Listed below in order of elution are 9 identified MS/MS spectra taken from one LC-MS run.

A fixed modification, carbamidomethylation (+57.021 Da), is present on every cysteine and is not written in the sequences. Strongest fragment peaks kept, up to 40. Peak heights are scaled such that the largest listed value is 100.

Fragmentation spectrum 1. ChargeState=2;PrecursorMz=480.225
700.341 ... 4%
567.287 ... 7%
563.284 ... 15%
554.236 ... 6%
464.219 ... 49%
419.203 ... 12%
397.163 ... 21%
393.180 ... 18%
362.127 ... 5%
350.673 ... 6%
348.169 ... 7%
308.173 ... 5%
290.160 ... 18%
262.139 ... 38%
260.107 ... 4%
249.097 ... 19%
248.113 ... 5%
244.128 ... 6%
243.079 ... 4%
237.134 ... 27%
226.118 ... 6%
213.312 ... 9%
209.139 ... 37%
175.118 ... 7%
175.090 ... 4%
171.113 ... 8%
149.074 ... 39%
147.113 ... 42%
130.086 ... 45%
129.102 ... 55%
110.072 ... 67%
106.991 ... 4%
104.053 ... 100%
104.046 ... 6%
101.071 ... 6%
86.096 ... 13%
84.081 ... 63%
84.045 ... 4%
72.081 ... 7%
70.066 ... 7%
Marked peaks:
- 72.081: imm(V)
- 84.045: imm(Q-NH3)
- 84.081: imm(K-NH3)
- 101.071: imm(Q)
- 104.053: imm(M)
- 110.072: imm(H)
- 129.102: y1-H2O
- 130.086: y1-NH3
- 147.113: y1
- 171.113: int VA
- 209.139: int HV-CO
- 237.134: int HV
- 243.079: b2-NH3
- 244.128: y2-H2O
- 260.107: b2
- 262.139: y2
- 308.173: int HVA
- 350.673: y6²⁺
- 393.180: y3
- 397.163: b3
- 464.219: y4
- 563.284: y5
- 700.341: y6
Proposed peptide: MQHVAMDK (99%)
Explained intensity: 78%
Residues the ladder does not order: M1-Q2

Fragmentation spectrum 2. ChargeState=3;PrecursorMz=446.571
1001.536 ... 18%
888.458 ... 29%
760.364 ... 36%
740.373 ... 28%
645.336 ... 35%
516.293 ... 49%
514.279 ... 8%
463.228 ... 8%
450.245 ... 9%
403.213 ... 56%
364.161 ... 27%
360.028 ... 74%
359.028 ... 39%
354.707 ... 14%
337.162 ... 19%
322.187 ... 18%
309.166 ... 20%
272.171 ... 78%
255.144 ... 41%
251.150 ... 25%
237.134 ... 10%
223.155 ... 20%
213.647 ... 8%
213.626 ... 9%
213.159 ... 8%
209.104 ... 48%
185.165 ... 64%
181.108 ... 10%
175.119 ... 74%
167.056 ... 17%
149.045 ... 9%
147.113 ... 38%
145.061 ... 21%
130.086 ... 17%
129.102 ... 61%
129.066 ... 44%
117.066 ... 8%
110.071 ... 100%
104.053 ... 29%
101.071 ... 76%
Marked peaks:
- 101.071: a2
- 104.053: imm(M)
- 110.071: imm(H)
- 129.066: b2
- 175.119: y1
- 181.108: int AH-CO
- 209.104: int AH
- 223.155: int HL-CO
- 251.150: int HL
- 255.144: y2-NH3
- 272.171: y2
- 309.166: a4
- 322.187: int AHL
- 337.162: b4
- 403.213: y3
- 450.245: b5
- 516.293: y4
- 645.336: y5
- 760.364: y6
- 888.458: y7
- 1001.536: y8
Proposed peptide: GAAHLKDEIMPR (99%)
Explained intensity: 64%
Residues the ladder does not order: G1-A2, A3-H4

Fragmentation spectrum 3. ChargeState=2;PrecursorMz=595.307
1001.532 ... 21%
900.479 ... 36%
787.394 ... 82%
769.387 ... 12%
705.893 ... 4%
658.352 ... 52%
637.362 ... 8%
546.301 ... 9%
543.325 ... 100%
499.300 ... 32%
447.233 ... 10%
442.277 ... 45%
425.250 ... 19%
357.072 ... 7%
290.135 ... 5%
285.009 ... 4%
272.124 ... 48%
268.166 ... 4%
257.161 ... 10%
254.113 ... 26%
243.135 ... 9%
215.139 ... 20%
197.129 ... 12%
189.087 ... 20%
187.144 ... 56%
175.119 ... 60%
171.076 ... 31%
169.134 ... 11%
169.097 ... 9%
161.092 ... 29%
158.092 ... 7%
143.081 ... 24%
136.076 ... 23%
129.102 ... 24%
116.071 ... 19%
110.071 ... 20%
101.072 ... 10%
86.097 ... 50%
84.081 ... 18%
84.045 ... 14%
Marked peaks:
- 84.045: imm(E-H2O)
- 86.097: imm(L/I)
- 158.092: y1-NH3
- 161.092: a2
- 169.097: int PA
- 171.076: b2-H2O
- 175.119: y1
- 187.144: int TL-CO
- 189.087: b2
- 197.129: int TL-H2O
- 215.139: int TL
- 243.135: int LE
- 257.161: y2-NH3
- 268.166: int PAV
- 272.124: b3-H2O
- 290.135: b3
- 425.250: y4-NH3
- 442.277: y4
- 543.325: y5
- 658.352: y6
- 769.387: y7-H2O
- 787.394: y7
- 900.479: y8
- 1001.532: y9
Proposed peptide: TSTLEDTPAVR (99%)
Explained intensity: 75%
Residues the ladder does not order: T1-S2, P8-V10

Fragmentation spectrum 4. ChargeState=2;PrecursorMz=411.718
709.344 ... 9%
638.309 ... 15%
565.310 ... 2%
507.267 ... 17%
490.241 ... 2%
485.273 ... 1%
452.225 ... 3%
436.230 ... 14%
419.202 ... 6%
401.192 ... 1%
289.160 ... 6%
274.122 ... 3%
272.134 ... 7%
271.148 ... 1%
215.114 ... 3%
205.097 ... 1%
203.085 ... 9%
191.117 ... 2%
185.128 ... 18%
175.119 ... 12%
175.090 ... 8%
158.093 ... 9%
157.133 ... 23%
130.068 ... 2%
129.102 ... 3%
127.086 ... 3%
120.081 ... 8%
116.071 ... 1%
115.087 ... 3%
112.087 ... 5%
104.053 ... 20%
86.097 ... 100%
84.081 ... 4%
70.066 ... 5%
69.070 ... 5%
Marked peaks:
- 86.097: imm(L/I)
- 104.053: imm(M)
- 112.087: imm(R-NH3)
- 120.081: imm(F)
- 157.133: a2
- 158.093: y1-NH3
- 175.090: int AM-CO
- 175.119: y1
- 185.128: b2
- 203.085: int AM
- 205.097: int FG
- 215.114: y2-NH3
- 271.148: y3-H2O
- 272.134: y3-NH3
- 274.122: int AMA
- 289.160: y3
- 419.202: y4-NH3
- 436.230: y4
- 490.241: y5-NH3
- 507.267: y5
- 638.309: y6
- 709.344: y7
Proposed peptide: IAMAFGGR (99%)
Explained intensity: 89%
Residues the ladder does not order: none

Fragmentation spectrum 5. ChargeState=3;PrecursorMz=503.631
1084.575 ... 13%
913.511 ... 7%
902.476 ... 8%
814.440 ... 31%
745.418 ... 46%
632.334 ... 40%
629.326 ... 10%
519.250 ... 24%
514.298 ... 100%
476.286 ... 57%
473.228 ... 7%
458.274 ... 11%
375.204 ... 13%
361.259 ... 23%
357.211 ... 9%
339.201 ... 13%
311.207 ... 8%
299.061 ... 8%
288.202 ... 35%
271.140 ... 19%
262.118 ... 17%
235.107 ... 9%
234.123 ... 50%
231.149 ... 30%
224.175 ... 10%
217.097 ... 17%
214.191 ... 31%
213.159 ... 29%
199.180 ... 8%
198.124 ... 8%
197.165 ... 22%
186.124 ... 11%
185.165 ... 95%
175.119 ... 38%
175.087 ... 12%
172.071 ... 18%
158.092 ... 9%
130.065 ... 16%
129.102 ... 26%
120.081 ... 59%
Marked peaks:
- 158.092: y1-NH3
- 175.119: y1
- 185.165: a2
- 213.159: b2
- 271.140: int VGN
- 288.202: y2
- 514.298: y4
- 629.326: y5
- 814.440: y7
- 913.511: y8
- 1084.575: y10
Proposed peptide: VILVGNVGKDPEIR (99%)
Explained intensity: 39%
Residues the ladder does not order: V1-I2, L3-V4, G5-N6, G8-K9, P11-E12

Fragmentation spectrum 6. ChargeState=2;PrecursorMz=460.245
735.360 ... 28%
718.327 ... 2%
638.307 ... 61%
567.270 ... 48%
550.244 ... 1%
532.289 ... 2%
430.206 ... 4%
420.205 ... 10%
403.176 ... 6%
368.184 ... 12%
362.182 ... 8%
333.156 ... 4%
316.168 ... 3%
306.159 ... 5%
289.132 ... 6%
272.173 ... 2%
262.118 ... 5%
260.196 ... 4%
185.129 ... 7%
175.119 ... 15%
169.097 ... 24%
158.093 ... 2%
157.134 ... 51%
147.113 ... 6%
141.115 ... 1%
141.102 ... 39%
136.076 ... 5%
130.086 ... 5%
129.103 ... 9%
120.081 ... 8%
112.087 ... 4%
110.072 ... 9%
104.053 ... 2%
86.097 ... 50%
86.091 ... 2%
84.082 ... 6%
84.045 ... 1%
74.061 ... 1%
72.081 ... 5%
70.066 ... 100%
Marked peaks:
- 70.066: imm(P)
- 86.097: imm(L/I)
- 104.053: imm(M)
- 112.087: imm(R-NH3)
- 120.081: imm(F)
- 141.102: int PA-CO
- 157.134: a2
- 158.093: y1-NH3
- 169.097: int PA
- 175.119: y1
- 185.129: b2
- 262.118: int FN
- 289.132: y2-NH3
- 306.159: y2
- 316.168: int PAF
- 333.156: int AFN
- 368.184: y6²⁺
- 403.176: y3-NH3
- 420.205: y3
- 430.206: int PAFN
- 550.244: y4-NH3
- 567.270: y4
- 638.307: y5
- 718.327: y6-NH3
- 735.360: y6
Proposed peptide: ALPAFNMR (99%)
Explained intensity: 88%
Residues the ladder does not order: A1-L2

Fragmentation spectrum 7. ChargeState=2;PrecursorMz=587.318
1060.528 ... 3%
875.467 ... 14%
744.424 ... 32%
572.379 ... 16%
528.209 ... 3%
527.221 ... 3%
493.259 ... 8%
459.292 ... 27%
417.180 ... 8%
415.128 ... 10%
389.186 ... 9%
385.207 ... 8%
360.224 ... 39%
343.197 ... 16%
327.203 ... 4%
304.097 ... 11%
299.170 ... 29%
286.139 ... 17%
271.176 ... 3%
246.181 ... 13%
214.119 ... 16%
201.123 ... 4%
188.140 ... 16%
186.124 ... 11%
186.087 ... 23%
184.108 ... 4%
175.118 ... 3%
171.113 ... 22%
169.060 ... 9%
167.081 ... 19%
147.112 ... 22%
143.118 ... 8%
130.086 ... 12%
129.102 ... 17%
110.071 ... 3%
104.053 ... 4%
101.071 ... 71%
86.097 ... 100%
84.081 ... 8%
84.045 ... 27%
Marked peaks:
- 84.045: imm(Q-NH3)
- 84.081: imm(K-NH3)
- 86.097: imm(L/I)
- 101.071: imm(Q)
- 104.053: imm(M)
- 129.102: y1-H2O
- 130.086: y1-NH3
- 143.118: a2
- 147.112: y1
- 171.113: b2
- 186.087: int GQ
- 186.124: int VN-CO
- 214.119: int VN
- 246.181: y2
- 271.176: a3
- 286.139: int GDI
- 299.170: b3
- 304.097: int MGD
- 327.203: int IVN
- 343.197: y3-NH3
- 360.224: y3
- 385.207: int GDIV
- 417.180: int MGDI
- 459.292: y4
- 493.259: y9-H2O²⁺
- 572.379: y5
- 744.424: y7
- 875.467: y8
Proposed peptide: LGQMGDIVNVK (99%)
Explained intensity: 87%
Residues the ladder does not order: L1-G2, G5-D6

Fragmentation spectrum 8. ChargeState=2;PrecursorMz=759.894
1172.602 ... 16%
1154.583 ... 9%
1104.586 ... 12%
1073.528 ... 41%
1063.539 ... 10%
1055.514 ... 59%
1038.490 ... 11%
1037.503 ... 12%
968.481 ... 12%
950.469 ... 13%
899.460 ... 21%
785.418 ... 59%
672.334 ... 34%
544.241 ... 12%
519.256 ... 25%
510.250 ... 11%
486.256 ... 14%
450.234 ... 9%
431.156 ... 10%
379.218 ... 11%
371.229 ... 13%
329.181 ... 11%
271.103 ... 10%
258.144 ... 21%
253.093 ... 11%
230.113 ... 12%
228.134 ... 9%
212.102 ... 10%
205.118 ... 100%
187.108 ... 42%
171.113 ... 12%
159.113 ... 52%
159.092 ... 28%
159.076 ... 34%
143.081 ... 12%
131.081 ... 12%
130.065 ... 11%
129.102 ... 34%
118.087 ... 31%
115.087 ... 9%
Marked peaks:
- 115.087: int AA-CO
- 118.087: y1
- 131.081: int AS-CO
- 143.081: int AA
- 159.076: int AS
- 159.092: imm(W)
- 171.113: int VA
- 187.108: y2-H2O
- 205.118: y2
- 212.102: int AAS-H2O
- 228.134: int IN
- 230.113: int AAS
- 258.144: y3-H2O
- 329.181: y4-H2O
- 371.229: b3
- 431.156: int EDW
- 450.234: b7²⁺
- 486.256: b4
- 544.241: int LEDW
- 672.334: b5
- 785.418: b6
- 899.460: b7
- 968.481: b8-H2O
- 1055.514: b9-H2O
- 1073.528: b9
- 1154.583: b10-H2O
- 1172.602: b10
Proposed peptide: KLEDWINSSVAASV (99%)
Explained intensity: 75%
Residues the ladder does not order: K1-E3

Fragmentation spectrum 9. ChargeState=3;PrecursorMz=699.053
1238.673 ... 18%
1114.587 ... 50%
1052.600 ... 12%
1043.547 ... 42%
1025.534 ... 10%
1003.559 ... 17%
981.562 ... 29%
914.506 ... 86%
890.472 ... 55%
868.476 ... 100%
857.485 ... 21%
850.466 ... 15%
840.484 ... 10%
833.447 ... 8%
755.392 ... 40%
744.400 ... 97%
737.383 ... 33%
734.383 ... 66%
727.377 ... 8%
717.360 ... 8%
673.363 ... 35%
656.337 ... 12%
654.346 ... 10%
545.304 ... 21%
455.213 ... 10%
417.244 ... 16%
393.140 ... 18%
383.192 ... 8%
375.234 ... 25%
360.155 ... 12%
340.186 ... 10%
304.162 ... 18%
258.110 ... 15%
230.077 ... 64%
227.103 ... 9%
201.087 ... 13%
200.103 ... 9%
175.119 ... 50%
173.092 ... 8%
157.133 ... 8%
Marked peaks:
- 173.092: int AT
- 175.119: y1
- 200.103: int AQ
- 201.087: int AE
- 227.103: int PE
- 258.110: int AEG
- 304.162: y2
- 340.186: int PEI
- 417.244: y3
- 455.213: int PEID
- 545.304: y4
- 654.346: b6
- 656.337: y5-NH3
- 673.363: y5
- 727.377: y6-NH3
- 737.383: b7-H2O
- 744.400: y6
- 755.392: b7
- 840.484: a8
- 850.466: b8-H2O
- 857.485: y7
- 868.476: b8
- 914.506: y8
- 981.562: b9
- 1025.534: y9-H2O
- 1043.547: y9
- 1052.600: b10
- 1114.587: y10
- 1238.673: b12
Proposed peptide: KPEIDATLIAEGIAQQLER (99%)
Explained intensity: 74%
Residues the ladder does not order: K1-A6
Another precursor seems to contribute: DNYLGVPFDLSR (2+), giving b2 230.077, y3 375.234, b3 393.140, y6 734.383, y7 833.447, y8 890.472, y9 1003.559

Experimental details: Species sampled: Hyphomicrobium sp. MC8b. Sample conditions: strain: MC8b; material: cells; medium: mineral minimal medium; time: exponential phase; genome: PRJEB40967. Enzymatic digestion was performed using trypsin. These spectra were measured on Q Exactive HF.